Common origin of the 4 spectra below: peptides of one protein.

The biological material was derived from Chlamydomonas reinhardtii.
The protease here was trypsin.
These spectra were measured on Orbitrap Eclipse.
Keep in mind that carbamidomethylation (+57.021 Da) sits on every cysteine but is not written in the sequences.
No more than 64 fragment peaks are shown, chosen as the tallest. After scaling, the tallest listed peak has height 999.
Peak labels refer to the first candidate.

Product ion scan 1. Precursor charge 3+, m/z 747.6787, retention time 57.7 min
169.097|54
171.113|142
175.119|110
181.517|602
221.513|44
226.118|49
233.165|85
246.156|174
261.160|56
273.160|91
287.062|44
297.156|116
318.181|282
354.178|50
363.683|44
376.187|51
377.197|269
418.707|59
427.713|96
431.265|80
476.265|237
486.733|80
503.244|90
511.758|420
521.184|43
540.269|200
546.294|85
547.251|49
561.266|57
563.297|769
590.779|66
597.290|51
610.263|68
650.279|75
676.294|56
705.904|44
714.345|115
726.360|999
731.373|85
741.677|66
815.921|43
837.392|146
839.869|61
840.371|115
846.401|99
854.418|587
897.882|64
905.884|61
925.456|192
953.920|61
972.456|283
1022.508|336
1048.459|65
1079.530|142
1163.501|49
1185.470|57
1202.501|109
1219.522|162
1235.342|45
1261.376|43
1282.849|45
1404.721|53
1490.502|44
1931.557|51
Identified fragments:
ion	m/z
y6	726.36
y5	563.30
y7	854.42
y9++	511.76
y9	1022.51
b3	318.18
y3	377.20
y4	476.27
y10++	540.27
y8	925.46
y2	246.16
b12	1219.52
y7-NH3	837.39
b2	171.11
y10	1079.53
PAQ internal	297.16
b7-NH3	714.35
y1	175.12
b12-NH3	1202.50
b8	846.40
y7++	427.71
y9-NH3++	503.24
FL-CO internal	233.17
b7	731.37
b5	546.29
b4	431.27
prec-H2O+++	741.68
b10	1048.46
y17++	905.88
y18-NH3++	953.92
y7-H2O++	418.71
FL internal	261.16
PA internal	169.10
y11++	597.29
FLD internal	376.19
GPAQ internal	354.18
PAQYS internal	547.25
GPA internal	226.12
y6++	363.68
Candidate peptides: {"VAFLDNADSDNGPAQYSVMAR": 0.99}

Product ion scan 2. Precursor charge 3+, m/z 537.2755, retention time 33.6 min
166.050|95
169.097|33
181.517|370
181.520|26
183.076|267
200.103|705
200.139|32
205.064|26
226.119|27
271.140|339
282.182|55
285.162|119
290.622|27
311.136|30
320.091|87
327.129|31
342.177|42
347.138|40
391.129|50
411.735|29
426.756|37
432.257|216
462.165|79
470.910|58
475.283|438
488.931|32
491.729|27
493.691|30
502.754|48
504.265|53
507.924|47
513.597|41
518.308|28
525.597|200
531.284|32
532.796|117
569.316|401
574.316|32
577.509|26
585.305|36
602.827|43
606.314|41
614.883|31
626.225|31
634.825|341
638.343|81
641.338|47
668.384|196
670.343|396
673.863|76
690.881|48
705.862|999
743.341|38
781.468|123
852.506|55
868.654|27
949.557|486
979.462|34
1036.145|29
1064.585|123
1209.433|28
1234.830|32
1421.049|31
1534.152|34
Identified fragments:
ion	m/z
y14++	705.86
b2	200.10
y9	949.56
y9++	475.28
y5	569.32
y13++	670.34
y12++	634.83
b3	271.14
b2-NH3	183.08
y4	432.26
y6	668.38
y7	781.47
y10	1064.59
y5++	285.16
y10++	532.80
GM(+15.99)D internal	320.09
y13-CH4SO++	638.34
y14-CH4SO++	673.86
y14+++	470.91
PAL internal	282.18
y8	852.51
AGM(+15.99)D internal	391.13
y12-CH4SO++	602.83
b4	342.18
y11++	606.31
y15+++	513.60
AAGM(+15.99) internal	347.14
y8++	426.76
PA internal	169.10
y11-CH4SO++	574.32
PALVH internal	518.31
GM(+15.99) internal	205.06
Candidate peptides: {"AQAAGM(+15.99)DPALVHGLSR": 0.99}

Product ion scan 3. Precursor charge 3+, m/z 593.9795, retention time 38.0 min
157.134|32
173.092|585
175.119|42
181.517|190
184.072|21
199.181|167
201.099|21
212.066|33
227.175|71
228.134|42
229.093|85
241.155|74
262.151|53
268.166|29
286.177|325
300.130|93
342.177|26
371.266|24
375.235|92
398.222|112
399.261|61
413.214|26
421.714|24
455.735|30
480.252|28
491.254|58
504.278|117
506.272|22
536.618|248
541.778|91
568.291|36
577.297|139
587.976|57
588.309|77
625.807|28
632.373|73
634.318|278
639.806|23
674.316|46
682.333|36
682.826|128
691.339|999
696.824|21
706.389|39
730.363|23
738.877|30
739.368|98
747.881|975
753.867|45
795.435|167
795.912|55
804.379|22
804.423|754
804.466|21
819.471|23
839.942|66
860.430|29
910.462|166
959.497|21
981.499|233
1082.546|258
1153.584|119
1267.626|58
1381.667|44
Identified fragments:
ion	m/z
y12++	691.34
y13++	747.88
y14++	804.42
b2	173.09
b3	286.18
y11++	634.32
y9	1082.55
y14+++	536.62
y8	981.50
LL-CO internal	199.18
y6	795.44
y7	910.46
y10++	577.30
y12-NH3++	682.83
y10	1153.58
y4	504.28
y6++	398.22
y13-NH3++	739.37
NNA internal	300.13
y3	375.24
y9++	541.78
NN internal	229.09
prec-NH3+++	588.31
y5	632.37
LL internal	227.18
y15++	839.94
b4	399.26
y11	1267.63
y8++	491.25
prec-H2O+++	587.98
y14-NH3++	795.91
y2	262.15
y12	1381.67
y1	175.12
LN internal	228.13
y12-H2O++	682.33
y10-H2O++	568.29
y13-H2O++	738.88
y7++	455.74
b3-H2O	268.17
y11-NH3++	625.81
LNN internal	342.18
LNNA internal	413.21
a4	371.27
NN-CO internal	201.10
Candidate peptides: {"TALLNNATADYKELSR": 0.99}

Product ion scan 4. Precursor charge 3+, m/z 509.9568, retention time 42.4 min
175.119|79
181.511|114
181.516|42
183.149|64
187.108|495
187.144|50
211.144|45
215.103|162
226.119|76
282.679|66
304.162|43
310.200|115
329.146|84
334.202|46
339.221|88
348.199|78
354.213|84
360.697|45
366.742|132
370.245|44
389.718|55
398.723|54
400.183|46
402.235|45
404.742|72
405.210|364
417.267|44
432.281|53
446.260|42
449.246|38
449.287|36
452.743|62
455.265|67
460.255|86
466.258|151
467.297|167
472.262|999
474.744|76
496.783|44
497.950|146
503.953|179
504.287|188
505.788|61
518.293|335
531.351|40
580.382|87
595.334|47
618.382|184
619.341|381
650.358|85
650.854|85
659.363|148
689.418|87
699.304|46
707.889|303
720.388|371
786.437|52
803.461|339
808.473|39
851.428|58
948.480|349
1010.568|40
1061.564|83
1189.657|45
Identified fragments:
ion	m/z
y12+++	472.26
y5	619.34
y6	720.39
y3	405.21
y8	948.48
y4	518.29
y12++	707.89
prec-H2O+++ 13C	504.29
prec-H2O+++	503.95
b4	467.30
y11++	659.36
b6++	339.22
b5	580.38
y11-H2O++	650.36
y11-NH3++	650.85
PQK internal	354.21
y9	1061.56
y1	175.12
y8++	474.74
PQ internal	226.12
b7++	404.74
b8++	455.27
a2	183.15
b9++	505.79
y7	851.43
y10++	595.33
y6++	360.70
b2	211.14
y10	1189.66
QKL internal	370.25
b9-H2O++	496.78
y2	304.16
b8-H2O++	446.26
b9	1010.57
b7	808.47
b4-H2O	449.29
Candidate peptides: {"LPQKLPMTTITER": 0.99}

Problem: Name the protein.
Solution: 1,3-beta-glucan synthase (CHLRE_13g574900v5, A0A2K3CZX6).